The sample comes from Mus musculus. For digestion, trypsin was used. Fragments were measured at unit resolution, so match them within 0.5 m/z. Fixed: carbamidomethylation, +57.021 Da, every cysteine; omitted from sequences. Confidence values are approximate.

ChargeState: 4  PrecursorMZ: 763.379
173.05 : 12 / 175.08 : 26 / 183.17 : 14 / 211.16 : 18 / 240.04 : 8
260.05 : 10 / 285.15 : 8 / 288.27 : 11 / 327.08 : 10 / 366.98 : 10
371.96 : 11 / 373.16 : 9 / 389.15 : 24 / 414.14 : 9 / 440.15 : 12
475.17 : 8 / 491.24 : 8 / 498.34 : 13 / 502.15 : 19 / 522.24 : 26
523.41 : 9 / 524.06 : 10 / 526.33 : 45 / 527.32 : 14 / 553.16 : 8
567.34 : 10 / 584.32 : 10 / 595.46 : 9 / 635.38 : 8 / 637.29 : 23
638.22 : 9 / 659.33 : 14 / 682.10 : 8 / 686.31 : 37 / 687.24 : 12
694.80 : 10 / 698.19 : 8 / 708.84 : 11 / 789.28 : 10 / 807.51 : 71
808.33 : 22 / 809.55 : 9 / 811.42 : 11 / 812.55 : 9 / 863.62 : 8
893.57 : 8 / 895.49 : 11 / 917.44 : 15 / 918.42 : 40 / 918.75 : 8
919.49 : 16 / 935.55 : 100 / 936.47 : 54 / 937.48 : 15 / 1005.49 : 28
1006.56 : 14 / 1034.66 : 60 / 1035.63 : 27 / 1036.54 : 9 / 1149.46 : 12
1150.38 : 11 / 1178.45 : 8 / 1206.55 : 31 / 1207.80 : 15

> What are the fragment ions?
175.08 y1 +R, 288.27 y2 +I, 522.24 y4 +SF, 637.29 y5 +D, 807.51 y7 +GI, 935.55 y8 +Q, 1034.66 y9 +V, 285.15 b2 +RQ, 526.33 b5 +AGI, 686.31 b6 +C, 1005.49 b9 +FGD, 1149.46 b11 +SG, 1206.55 b12 +G, 708.84 b14++ +PL, 895.49 b17++ +VCN, 1207.80 b23++, 498.34 a5, 523.41 y4 13C, 527.32 b5 13C, 638.22 y5 13C, 687.24 b6 13C, 808.33 y7 13C, 936.47 y8 13C, 1006.56 b9 13C, 1035.63 y9 13C, 1150.38 b11 13C

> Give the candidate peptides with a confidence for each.
RQAGICFGDSGGPLVCNNLVQGIDSFIR
ID confidence: 99%
Could also be: none found

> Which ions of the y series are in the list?
y1, y2, y4, y5, y7, y8 and y9.

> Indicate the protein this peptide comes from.
Neutrophil elastase (Elane, Q3UP87), residues 193 to 220.

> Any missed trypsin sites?
1 missed: after R1.

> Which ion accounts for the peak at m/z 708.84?
m/z 708.84 is labelled b14++, which refers to the first 14 residues (RQAGICFGDSGGPL), charge 2+.